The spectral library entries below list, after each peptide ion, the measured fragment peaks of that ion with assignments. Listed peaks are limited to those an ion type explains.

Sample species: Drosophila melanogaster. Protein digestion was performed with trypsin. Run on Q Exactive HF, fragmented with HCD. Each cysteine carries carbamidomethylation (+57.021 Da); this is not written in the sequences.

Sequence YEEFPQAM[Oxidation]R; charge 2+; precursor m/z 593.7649
{136.076, 100}[immonium Y] {265.117, 68}[a(2)] {293.113, 63}[b(2)] {618.302, 58}[y(5)] {554.305, 57}[y(5)-64] {830.412, 30}[y(7)-64]
{701.369, 22}[y(6)-64] {422.155, 21}[b(3)] {175.118, 21}[y(1)] {120.081, 20}[immonium F] {309.654, 11}[y(5)^2] {765.373, 9}[y(6)]
{102.055, 6}[immonium E] {894.404, 6}[y(7)]
Probability: 95%

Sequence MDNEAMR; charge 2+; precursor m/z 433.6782
{104.053, 100}[immonium M] {620.284, 29}[y(5)] {175.119, 23}[y(1)] {377.198, 20}[y(3)] {247.075, 15}[b(2)] {506.239, 14}[y(4)]
{219.080, 14}[a(2)] {735.310, 13}[y(6)] {306.159, 12}[y(2)] {102.055, 6}[immonium E] {289.133, 6}[y(2)-17] {87.056, 5}[immonium N]
{84.045, 5}[immonium E-18] {315.128, 4}[int. NEA] {88.040, 2}[immonium D] {158.093, 2}[y(1)-17] {430.158, 2}[int. DNEA] {603.257, 2}[y(5)-17]
Probability: 99%

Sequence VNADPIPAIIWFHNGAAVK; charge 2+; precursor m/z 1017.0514
{1423.787, 100}[y(13)] {214.119, 33}[b(2)] {1029.539, 29}[y(9)] {400.182, 28}[b(4)] {1142.616, 24}[y(10)] {497.236, 24}[b(5)]
{610.322, 23}[b(6)] {696.381, 23}[y(7)] {712.397, 21}[y(13)^2] {843.450, 19}[y(8)] {282.182, 19}[int. IPA] {1633.914, 17}[y(15)]
{301.115, 10}[int. NAD] {147.113, 9}[y(1)] {559.327, 8}[y(6)] {1406.770, 7}[y(13)-17] {480.209, 7}[b(5)-17]
Probability: 99%

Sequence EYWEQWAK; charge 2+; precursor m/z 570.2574
{159.092, 100}[immonium W] {147.113, 58}[y(1)] {265.118, 46}[a(2)] {129.103, 41}[y(1)-18] {136.076, 36}[immonium Y] {84.081, 34}[immonium K-17]
{130.087, 33}[y(1)-17] {661.330, 32}[y(5)] {404.230, 25}[y(3)] {847.412, 23}[y(6)] {532.289, 18}[y(4)] {84.045, 15}[immonium E-18]
{200.140, 15}[y(2)-18] {218.151, 15}[y(2)] {102.056, 13}[a(1)] {444.189, 13}[int. WEQ] {101.071, 12}[immonium Q] {515.263, 10}[y(4)-17]
{643.322, 10}[y(5)-18] {514.279, 8}[y(4)-18] {461.183, 8}[b(3)-18] {426.177, 7}[int. WEQ-18]
Probability: 90%